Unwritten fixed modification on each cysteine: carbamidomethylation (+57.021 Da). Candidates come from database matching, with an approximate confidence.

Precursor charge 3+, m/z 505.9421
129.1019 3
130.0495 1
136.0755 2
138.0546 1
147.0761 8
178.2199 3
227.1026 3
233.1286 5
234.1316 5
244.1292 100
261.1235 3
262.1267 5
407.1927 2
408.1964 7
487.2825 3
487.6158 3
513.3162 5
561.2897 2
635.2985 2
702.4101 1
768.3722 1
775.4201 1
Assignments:
m/z 561.2897: y5
m/z 775.4201: y7
m/z 129.1019: y1-H2O
Peptide call: RK[GG]DINTIEDAVK
Confidence: 55%
Precursor neutral mass: 1514.804 Da

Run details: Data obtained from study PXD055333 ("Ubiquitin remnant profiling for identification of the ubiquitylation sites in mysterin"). Sample from Homo sapiens. The sample: strain: HEK293T; material: cells; genotype: mysterin wild type overexpression; extract: K-ε-GG ubiquitin remnant peptide enrichment. Cleavage enzyme: trypsin. Acquired on Orbitrap Fusion Lumos with HCD.